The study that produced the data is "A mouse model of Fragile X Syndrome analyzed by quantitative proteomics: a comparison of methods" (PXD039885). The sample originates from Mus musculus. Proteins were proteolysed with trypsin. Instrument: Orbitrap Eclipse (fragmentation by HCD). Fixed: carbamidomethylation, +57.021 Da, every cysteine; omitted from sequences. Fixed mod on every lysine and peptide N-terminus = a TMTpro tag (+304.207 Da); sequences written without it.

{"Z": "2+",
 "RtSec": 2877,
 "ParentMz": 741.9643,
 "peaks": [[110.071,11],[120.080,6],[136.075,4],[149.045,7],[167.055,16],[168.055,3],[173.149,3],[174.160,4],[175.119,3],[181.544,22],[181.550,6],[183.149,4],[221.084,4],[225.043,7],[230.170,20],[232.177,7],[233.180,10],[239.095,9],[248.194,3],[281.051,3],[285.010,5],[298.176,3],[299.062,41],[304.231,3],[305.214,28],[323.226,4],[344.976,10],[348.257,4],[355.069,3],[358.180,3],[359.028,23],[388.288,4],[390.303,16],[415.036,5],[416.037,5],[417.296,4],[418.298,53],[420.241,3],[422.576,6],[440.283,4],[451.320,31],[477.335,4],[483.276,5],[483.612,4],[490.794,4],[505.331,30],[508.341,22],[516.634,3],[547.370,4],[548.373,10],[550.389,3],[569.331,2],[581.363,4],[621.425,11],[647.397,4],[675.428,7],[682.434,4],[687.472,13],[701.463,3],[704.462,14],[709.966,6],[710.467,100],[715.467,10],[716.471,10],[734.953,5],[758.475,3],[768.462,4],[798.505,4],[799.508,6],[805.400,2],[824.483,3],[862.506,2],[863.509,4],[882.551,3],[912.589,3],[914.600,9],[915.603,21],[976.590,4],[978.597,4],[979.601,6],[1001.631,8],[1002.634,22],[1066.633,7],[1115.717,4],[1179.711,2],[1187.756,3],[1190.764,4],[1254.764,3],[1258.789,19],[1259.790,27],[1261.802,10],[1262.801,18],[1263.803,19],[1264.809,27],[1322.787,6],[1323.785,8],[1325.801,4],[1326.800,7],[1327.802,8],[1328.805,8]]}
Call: LSPIM(ox)LGK
Chance of being right: 99%
Chemical formula: C55[13C]14H121N11[15N]4O17S; Share of listed intensity explained: 28%; Cleavages seen: 6 of 7; Measured neutral mass: 1481.914 Da
Peak labels:
mz,ion
418.298,b1
451.320,y1
505.331,b2
305.214,whole tag
508.341,y2
390.303,a1
704.462,y4-CH4SO
687.472,a4
621.425,y3
715.467,b4
914.600,y6-CH4SO
1001.631,y7-CH4SO
709.966,precursor-CH4SO++
768.462,y4
798.505,b5-CH4SO
477.335,a2
978.597,y6
862.506,b5